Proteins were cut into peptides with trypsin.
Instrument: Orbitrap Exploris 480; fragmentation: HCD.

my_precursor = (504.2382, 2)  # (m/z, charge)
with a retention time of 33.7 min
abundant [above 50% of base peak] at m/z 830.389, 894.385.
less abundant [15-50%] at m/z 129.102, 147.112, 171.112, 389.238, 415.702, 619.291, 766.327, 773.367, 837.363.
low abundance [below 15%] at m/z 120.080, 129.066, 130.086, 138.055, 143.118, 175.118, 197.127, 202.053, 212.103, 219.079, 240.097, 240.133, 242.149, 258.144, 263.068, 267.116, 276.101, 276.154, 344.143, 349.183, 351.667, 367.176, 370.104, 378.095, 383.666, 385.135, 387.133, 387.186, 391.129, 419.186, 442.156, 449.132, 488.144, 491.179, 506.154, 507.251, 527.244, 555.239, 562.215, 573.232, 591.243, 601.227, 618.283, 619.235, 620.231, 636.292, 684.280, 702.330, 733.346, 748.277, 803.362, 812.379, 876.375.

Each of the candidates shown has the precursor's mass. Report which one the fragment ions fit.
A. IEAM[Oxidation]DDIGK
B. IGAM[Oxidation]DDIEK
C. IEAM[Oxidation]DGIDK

B, IGAM[Oxidation]DDIEK.

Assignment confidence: 99%
Assigned peaks: 129.066: int. GA; 129.102: y1-H2O; 130.086: y1-NH3; 143.118: a2; 147.112: y1; 171.112: b2; 219.079: int. AM[Oxidation]; 242.149: b3; 258.144: y2-H2O; 263.068: int. M[Oxidation]D; 276.101: int. GAM[Oxidation]; 276.154: y2; 344.143: int. DDI; 351.667: y6-CH4SO²⁺; 378.095: int. M[Oxidation]DD; 383.666: y6²⁺; 387.186: y7-CH4SO²⁺; 389.238: y3; 391.129: int. GAM[Oxidation]D; 419.186: y7²⁺; 449.132: int. AM[Oxidation]DD; 491.179: int. M[Oxidation]DDI; 555.239: b6-CH4SO; 591.243: a6; 601.227: b6-H2O; 619.235: b6; 619.291: y5; 702.330: y6-CH4SO; 766.327: y6; 773.367: y7-CH4SO; 830.389: y8-CH4SO; 837.363: y7; 876.375: y8-H2O; 894.385: y8